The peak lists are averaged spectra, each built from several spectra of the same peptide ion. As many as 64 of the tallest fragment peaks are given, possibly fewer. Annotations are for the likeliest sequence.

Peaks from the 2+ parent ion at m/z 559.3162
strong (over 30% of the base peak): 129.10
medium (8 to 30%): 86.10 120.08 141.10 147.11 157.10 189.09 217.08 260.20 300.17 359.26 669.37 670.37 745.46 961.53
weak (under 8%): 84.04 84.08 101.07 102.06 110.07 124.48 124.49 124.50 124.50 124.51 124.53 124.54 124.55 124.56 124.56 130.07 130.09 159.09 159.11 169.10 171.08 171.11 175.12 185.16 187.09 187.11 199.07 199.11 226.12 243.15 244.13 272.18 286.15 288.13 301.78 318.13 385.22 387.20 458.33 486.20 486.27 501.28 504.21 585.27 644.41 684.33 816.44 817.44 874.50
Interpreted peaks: 84.04 -> Imm-E-H2O, 84.08 -> Imm-K-NH3, 86.10 -> Imm-L/I, 102.06 -> Imm-E, 129.10 -> a2, 130.09 -> y1-NH3, 147.11 -> y1, 157.10 -> b2, 159.09 -> Imm-W, 159.11 -> internal-VS-CO, 169.10 -> internal-VS-H2O, 187.11 -> internal-VS, 189.09 -> internal-SE-CO, 199.07 -> internal-SE-H2O, 217.08 -> internal-SE, 226.12 -> b3-H2O, 244.13 -> b3, 260.20 -> y2, 286.15 -> internal-WV, 288.13 -> internal-TW, 318.13 -> internal-SET, 359.26 -> y3, 385.22 -> internal-WVV, 387.20 -> internal-TWV, 458.33 -> y4, 486.27 -> internal-TWVV, 504.21 -> internal-SETW, 644.41 -> y5, 745.46 -> y6, 874.50 -> y7, 961.53 -> y8
Leading candidate: GVSETWVVLK 99%
PTMs: none
Molecular formula: C52H84N12O15
Calculated mass: 1116.6179 Da
From protein: Glutathione transport system permease protein GsiC (gsiC, P75798)
Order not fixed by the main ion series: G1-V2

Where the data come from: Sample origin: Escherichia coli. The technique used to fragment the peptides was HCD.